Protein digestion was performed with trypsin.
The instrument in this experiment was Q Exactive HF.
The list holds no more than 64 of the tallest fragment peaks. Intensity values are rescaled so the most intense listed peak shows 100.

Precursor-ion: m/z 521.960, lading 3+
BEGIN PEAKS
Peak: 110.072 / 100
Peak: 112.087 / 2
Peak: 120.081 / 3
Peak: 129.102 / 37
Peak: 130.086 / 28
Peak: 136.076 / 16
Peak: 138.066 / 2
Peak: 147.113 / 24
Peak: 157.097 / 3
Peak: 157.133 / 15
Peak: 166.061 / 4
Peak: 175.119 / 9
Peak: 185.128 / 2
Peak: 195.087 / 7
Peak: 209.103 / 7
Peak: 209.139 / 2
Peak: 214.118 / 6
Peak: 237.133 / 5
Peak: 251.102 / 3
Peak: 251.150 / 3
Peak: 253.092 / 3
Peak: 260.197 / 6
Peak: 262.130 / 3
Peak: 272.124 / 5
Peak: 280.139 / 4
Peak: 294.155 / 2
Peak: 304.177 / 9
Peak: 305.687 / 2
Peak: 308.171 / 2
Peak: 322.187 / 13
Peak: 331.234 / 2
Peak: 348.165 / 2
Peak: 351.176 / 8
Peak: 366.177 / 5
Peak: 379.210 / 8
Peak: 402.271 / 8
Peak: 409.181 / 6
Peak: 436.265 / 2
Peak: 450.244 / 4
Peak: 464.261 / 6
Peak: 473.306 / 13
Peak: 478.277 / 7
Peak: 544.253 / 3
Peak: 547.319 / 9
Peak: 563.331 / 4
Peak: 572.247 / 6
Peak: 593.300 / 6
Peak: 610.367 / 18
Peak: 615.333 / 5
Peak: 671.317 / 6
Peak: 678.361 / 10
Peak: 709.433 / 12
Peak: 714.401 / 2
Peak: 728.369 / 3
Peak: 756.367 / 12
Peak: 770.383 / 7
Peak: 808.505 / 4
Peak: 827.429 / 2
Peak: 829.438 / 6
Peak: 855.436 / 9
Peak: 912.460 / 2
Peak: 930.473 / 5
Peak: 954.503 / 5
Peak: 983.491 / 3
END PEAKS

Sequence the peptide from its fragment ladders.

Precursor record: m/z 521.960 | charge 3+ | neutral mass 1562.858 Da.

The y ladder begins at 19.018 (water plus a proton) and is read from the C-terminus:
y1 147.113: +128.095 = K
y2 260.197: +113.084 = L/I
y3 331.234: +71.037 = A
y4 402.271: +71.037 = A
y5 473.306: +71.035 = A
y6 610.367: +137.061 = H
y7 709.433: +99.066 = V
y8 808.505: +99.072 = V
The last y ion falls 755.36 short of MH+, which corresponds to unidentified residues

Stepping through the b ions from the N-terminus, beginning from a proton (1.007):
b2 185.128: +184.121 = a gap, perhaps A + L/I
b3 322.187: +137.059 = H
b4 379.210: +57.023 = G
b5 478.277: +99.067 = V
b6 593.300: +115.023 = D
b7 756.367: +163.067 = Y
b8 855.436: +99.069 = V
b9 954.503: +99.067 = V

Result: [184.121]HGVDYVVHAAALK, incomplete where a mass is shown. L = Leu or Ile.

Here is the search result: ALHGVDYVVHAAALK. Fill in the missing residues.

184.121: AL, 184.121 by calculation
Total: 1562.857 Da calculated, 1562.858 Da from the precursor.

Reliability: almost certain, 99%
Peak assignments:
110.072	immonium H
129.102	y1-H2O
130.086	y1-NH3
136.076	immonium Y
147.113	y1
157.097	internal GV
157.133	a2
185.128	b2
195.087	internal HG
209.103	internal HA
209.139	internal VH-CO
214.118	internal AAA
237.133	internal VH
251.150	internal LH
260.197	y2
272.124	internal GVD
280.139	internal HAA
294.155	internal HGV
304.177	b3-H2O
305.687	y6²⁺
308.171	internal LHG
322.187	b3
331.234	y3
351.176	internal HAAA
379.210	b4
402.271	y4
409.181	internal HGVD
473.306	y5
478.277	b5
593.300	b6
610.367	y6
709.433	y7
728.369	a7
756.367	b7
808.505	y8
855.436	b8
954.503	b9